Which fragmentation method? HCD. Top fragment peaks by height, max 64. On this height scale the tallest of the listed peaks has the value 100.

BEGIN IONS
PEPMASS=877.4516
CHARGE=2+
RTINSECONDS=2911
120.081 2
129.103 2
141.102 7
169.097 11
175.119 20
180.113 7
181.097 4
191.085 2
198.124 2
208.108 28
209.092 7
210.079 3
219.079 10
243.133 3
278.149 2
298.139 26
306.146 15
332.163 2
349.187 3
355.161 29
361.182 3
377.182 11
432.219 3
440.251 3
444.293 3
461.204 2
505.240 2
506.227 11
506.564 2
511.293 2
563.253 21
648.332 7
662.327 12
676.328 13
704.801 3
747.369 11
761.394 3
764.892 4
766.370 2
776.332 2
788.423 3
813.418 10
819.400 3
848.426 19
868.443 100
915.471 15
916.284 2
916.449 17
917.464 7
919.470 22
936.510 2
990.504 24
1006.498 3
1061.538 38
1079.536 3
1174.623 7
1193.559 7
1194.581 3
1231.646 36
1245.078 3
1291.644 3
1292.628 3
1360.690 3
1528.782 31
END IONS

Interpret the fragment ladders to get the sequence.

The precursor at m/z 877.4516, charge 2+, has a neutral mass of 1752.889 Da.

y ladder from the C-terminus, baseline water + proton = 19.018:
y1 175.119: +156.101 = R
y? 361.182: +186.063 = tentatively W, or A + D, or E + G, order unknown
y? 432.219: +71.037 = A
y? 563.253: +131.034 = M
y? 662.327: +99.074 = V
y? 761.394: +99.067 = V
y? 848.426: +87.032 = S
y? 919.470: +71.044 = A
y? 990.504: +71.034 = A
y? 1061.538: +71.034 = A
y? 1174.623: +113.085 = L/I
y? 1231.646: +57.023 = G
y? 1360.690: +129.044 = E
y? 1528.782: +168.092 = tentatively A + P, order unknown
Intact peptide (MH+) less the final y ion: 225.11 = tentatively P + Q, order unknown

So far the sequence reads [gap 225.11][gap 168.092]EGLAAASVVMA[gap 186.063]R, with masses in place of the unread parts. L = Leu or Ile.

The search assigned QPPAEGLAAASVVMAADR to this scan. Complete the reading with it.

QP accounts for the 225.11 gap (calc. 225.111).
PA accounts for the 168.092 gap (calc. 168.090).
AD accounts for the 186.063 gap (calc. 186.064).
Calculated mass 1752.883 Da; observed 1752.889 Da.

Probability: 99%
Peak labels:
int. PA-CO	141.102
int. PA	169.097
y1	175.119
a2	198.124
b2-H2O	208.108
b2-NH3	209.092
int. PAE	298.139
b3-NH3	306.146
int. PAEG	355.161
y3	361.182
b4-NH3	377.182
y4	432.219
b5-H2O	505.240
b5-NH3	506.227
y5	563.253
y6	662.327
b7-NH3	676.328
b8-NH3	747.369
y7	761.394
y16++	764.892
y17++	813.418
y8	848.426
prec-H2O++	868.443
y9	919.470
y10	990.504
y11	1061.538
y12	1174.623
y13	1231.646
y14	1360.690
y16	1528.782